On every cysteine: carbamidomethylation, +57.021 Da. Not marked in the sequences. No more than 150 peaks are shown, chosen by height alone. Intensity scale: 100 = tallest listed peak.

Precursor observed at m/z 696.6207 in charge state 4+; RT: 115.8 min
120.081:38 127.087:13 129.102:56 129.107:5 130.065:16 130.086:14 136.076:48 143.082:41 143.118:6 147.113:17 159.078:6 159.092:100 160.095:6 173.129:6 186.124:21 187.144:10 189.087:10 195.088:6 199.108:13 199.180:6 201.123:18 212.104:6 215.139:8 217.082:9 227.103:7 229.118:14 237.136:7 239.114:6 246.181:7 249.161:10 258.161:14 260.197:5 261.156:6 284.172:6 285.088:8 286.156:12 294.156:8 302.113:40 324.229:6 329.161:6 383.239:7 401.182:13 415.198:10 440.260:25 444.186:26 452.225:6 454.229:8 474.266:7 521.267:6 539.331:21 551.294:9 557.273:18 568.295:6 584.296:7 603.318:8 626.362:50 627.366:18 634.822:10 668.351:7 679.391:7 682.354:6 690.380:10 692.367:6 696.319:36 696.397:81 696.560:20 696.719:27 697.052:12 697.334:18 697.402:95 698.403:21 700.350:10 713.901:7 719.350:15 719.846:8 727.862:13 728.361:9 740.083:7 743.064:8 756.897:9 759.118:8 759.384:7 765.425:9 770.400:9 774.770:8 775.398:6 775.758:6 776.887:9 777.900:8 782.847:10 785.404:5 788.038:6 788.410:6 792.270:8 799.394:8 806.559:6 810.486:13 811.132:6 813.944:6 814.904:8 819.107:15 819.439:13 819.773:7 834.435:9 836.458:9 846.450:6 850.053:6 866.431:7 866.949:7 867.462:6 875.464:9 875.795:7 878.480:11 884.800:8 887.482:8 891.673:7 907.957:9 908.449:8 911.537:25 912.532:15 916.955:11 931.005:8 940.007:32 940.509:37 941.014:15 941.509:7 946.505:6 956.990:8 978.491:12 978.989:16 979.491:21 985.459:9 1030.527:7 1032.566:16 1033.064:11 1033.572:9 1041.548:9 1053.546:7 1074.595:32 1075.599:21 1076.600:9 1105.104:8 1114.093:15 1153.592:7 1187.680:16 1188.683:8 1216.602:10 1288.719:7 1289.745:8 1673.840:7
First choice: [+43.0058]-VWDIYGKPNLEHTIYTIASVGHVK [toss-up, 55%]
Measured neutral mass: 2782.454 Da
Matched peaks: {"129.102": "y1-H2O", "130.086": "y1-NH3", "136.076": "imm. Y", "143.082": "b1", "147.113": "y1", "159.078": "int(AS)", "159.092": "imm. W", "160.095": "imm. W 13C", "186.124": "int(GK)", "187.144": "int(TI-CO)", "195.088": "int(GH)", "201.123": "int(DI-CO)", "212.104": "int(PN)", "215.139": "int(TI)", "229.118": "int(DI)", "237.136": "int(HV)", "239.114": "int(HT)", "246.181": "y2", "294.156": "int(VGH)", "302.113": "int(WD)", "329.161": "b2", "383.239": "y3", "415.198": "int(WDI)", "440.260": "y4", "444.186": "b3", "454.229": "int(PNLE)", "539.331": "y5", "557.273": "b4", "626.362": "y6", "627.366": "y6 13C", "679.391": "y7-H2O", "692.367": "prec-NH3++++", "743.064": "y20+++", "810.486": "y8", "819.107": "y22+++", "819.439": "y22+++ 13C", "819.773": "y22+++ 13C2", "911.537": "y9", "931.005": "y17-H2O++", "940.007": "y17++", "940.509": "y17++ 13C", "941.014": "y17++ 13C2", "941.509": "y17++ 13C3", "978.491": "b16-H2O++", "978.989": "b16-NH3++", "979.491": "b16-NH3++ 13C", "1032.566": "y19++", "1033.064": "y19++ 13C", "1033.572": "y19++ 13C2", "1074.595": "y10", "1075.599": "y10 13C", "1076.600": "y10 13C2", "1105.104": "y20-H2O++", "1114.093": "y20++", "1187.680": "y11", "1188.683": "y11 13C", "1288.719": "y12"}

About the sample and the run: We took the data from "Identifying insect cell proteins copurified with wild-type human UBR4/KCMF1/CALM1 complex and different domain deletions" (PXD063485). organism=Trichoplusia ni. Experimental condition: strain: High Five cells; material: purified recombinant human UBR4/KCMF1/CALM1 complex with copurified insect proteins; extract: HisTrap affinity and size-exclusion purification. Cleaved with trypsin. Setup: Orbitrap Exploris 480, HCD.